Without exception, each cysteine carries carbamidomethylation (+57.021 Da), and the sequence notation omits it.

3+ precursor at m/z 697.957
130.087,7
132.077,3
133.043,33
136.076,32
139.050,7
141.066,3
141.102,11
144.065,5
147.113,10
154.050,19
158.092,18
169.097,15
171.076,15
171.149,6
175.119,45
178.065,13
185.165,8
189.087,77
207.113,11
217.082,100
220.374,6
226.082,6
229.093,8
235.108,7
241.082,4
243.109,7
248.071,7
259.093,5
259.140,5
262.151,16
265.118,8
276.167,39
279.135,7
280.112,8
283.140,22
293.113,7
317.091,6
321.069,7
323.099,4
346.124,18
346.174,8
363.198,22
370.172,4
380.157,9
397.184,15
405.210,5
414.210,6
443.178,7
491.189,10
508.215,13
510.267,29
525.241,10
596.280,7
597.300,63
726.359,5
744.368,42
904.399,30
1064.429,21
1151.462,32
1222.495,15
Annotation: 175.119 y1 +R, 262.151 y2 +S, 363.198 y3 +T, 510.267 y4 +F, 597.300 y5 +S, 744.368 y6 +F, 904.399 y7 +C, 1064.429 y8 +C, 1151.462 y9 +S, 1222.495 y10 +A, 217.082 b2 +SE, 346.124 b3 +E, 443.178 b4 +P, 158.092 y1-NH3, 346.174 y3-NH3, 726.359 y6-H2O, 189.087 a2, 141.102 int(PA-CO), 169.097 int(PA), 207.113 int(FS-CO), 229.093 int(NN), 235.108 int(FS), 241.082 int(EE-H2O), 243.109 int(NQ), 248.071 int(SC), 259.093 int(EE), 283.140 int(PAN), 321.069 int(CC), 397.184 int(PANN), 525.241 int(PANNQ), 596.280 int(PANNQA), 133.043 imm. C(cam)
Potential peptides:
1. SEEPANNQASCCFSFTSR, very strong
Mods: only the fixed ones; Matched intensity: 72%; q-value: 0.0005; Peptide ends: one end was not made by the enzyme

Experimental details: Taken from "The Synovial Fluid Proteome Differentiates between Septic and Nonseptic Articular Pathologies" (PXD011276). Species of origin: Equus caballus. The sample: material: synovial fluid; health: healthy; collection: post mortem, abattoir; extract: ProteoMiner low-abundance protein enrichment, on-bead tryptic digest. Proteolysis: trypsin. The mass spectrometer used for acquisition was Q Exactive.